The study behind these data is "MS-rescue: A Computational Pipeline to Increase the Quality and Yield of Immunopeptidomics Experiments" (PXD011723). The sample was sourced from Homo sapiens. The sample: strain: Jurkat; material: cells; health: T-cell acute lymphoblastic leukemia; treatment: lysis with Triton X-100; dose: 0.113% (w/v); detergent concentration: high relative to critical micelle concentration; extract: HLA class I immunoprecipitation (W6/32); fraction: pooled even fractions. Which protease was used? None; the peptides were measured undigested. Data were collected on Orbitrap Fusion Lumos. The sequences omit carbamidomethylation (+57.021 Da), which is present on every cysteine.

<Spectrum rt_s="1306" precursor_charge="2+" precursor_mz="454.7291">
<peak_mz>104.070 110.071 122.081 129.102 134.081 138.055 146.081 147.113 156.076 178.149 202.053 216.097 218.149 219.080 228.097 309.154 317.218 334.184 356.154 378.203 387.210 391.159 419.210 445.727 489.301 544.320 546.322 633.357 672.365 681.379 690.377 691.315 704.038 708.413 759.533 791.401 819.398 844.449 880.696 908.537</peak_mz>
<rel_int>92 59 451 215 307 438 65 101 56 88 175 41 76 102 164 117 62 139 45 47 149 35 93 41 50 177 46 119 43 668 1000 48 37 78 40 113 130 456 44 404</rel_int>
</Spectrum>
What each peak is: 147.113 (y1+ +K); 218.149 (y2+ +A); 317.218 (y3+ +V); 489.301 (y5+ +TA); 546.322 (y6+ +G); 633.357 (y7+ +S); 690.377 (y8+ +G); 419.210 (y9++ +M(+15.99)); 219.080 (b2+ +AM(+15.99)); 691.315 (b8+); 129.102 (y1-H2O+); 672.365 (y8-H2O+); 819.398 (y9-H2O+); 387.210 (y9-CH4SO++); 356.154 (b5-CH4SO+); 445.727 (p-H2O++)
Assignment: AM(+15.99)GSGTAVAK (99%)
Monoisotopic mass: 907.4433 Da; Intensity explained: 35%; Bonds covered: 8 of 9; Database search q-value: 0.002; Measured neutral mass: 907.444 Da; Order taken from the database: T6-A7